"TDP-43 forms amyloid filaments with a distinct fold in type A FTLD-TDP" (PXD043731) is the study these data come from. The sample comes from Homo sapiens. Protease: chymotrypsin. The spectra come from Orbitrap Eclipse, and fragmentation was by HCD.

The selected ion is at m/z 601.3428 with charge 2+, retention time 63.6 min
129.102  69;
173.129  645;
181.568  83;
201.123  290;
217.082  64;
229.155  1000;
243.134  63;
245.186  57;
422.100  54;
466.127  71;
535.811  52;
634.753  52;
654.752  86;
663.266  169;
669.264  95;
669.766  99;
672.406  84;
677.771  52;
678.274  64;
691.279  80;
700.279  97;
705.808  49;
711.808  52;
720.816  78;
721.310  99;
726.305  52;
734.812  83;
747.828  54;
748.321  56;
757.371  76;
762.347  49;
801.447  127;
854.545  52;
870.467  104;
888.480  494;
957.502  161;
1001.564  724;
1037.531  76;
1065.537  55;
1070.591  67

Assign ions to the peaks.
245.186 is y2 +LL | 672.406 is y6 | 801.447 is y7 +E | 888.480 is y8 +S | 1001.564 is y9 +L | 201.123 is b2 +TV | 957.502 is b9 | 1070.591 is b10 +L | 870.467 is y8-H2O | 173.129 is a2 | 217.082 is internal SE

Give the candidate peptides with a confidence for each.
TVLSEERAALL, 99%

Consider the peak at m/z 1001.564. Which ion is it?
mz=1001.564; ion=y9; description=the last 9 residues (LSEERAALL), charge 1+

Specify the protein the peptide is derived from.
Spectrin alpha chain, non-erythrocytic 1 (SPTAN1, Q13813), residues 443 to 453.

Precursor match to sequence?
The theoretical m/z is 601.3430, which gives an error of -0.3 ppm.